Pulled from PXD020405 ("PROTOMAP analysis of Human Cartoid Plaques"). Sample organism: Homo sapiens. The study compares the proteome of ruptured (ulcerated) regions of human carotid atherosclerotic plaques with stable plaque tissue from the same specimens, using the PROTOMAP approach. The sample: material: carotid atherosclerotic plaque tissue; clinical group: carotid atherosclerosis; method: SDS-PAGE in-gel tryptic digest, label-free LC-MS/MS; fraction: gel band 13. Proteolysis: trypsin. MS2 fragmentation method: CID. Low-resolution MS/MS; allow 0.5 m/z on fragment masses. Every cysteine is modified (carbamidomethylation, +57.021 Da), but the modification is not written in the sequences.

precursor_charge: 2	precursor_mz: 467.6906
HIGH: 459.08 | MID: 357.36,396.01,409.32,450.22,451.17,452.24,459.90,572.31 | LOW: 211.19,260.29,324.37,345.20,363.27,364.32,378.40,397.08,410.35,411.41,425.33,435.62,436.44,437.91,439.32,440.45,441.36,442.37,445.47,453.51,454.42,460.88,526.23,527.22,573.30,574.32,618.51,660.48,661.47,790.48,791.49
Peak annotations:
- 345.20: b(3)-18
- 363.27: b(3)
- 450.22: b(4)
- 459.08: precursor-18^2
- 572.31: y(4)
Matches:
1. DCSSYFR, 80%